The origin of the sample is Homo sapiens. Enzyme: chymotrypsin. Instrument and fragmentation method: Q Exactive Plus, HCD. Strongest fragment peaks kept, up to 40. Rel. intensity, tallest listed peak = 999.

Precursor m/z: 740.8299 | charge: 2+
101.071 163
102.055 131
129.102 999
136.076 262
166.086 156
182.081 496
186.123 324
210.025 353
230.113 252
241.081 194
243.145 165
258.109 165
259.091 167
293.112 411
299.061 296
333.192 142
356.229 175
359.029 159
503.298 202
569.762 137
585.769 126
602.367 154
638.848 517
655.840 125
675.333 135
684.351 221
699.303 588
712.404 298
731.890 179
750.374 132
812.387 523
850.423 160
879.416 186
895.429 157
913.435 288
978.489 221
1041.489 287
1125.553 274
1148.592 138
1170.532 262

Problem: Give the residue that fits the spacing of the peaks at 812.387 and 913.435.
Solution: For a gap of 101.048, the match is threonine (T), with residue mass 101.048.

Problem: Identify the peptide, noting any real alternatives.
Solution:
  TRNPDDITQEEY | near certain

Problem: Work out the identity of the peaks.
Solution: Q immonium at 101.07; E immonium at 102.06; Y immonium at 136.08; y1 at 182.08; y2-18 at 293.11; b10^2+ at 585.77; b6 at 699.30; b7 at 812.39; b8-18 at 895.43; b8 at 913.44; b9 at 1041.49; b10 at 1170.53
Likely interfering peptide: IGGKFVESKSDKW, charge 2, m/z 740.89; its peaks: y2 at 333.19; b4 at 356.23; b5 at 503.30; b6 at 602.37; y6 at 750.37; y7 at 879.42; y8 at 978.49; y9 at 1125.55; b11 at 1148.59